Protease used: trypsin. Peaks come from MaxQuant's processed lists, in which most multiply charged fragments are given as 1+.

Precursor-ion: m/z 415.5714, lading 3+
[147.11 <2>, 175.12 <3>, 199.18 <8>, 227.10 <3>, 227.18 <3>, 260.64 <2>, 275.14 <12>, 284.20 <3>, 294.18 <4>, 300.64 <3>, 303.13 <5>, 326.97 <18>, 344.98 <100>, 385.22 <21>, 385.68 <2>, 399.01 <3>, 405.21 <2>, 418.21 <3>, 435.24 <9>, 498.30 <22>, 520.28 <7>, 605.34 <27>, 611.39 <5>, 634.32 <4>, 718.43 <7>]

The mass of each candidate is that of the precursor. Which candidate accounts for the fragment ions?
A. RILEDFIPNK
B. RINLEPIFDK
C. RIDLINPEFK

C, that is, RIDLINPEFK. The counts of b and y ions that match are 1 for A, 1 for B and 8 for C.

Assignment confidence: 0.99
Marked peaks: 147.11 [y1], 294.18 [y2], 520.28 [y4], 260.64 [y4++], 634.32 [y5], 385.22 [b3], 498.30 [b4], 611.39 [b5], 405.21 [y3-H2O]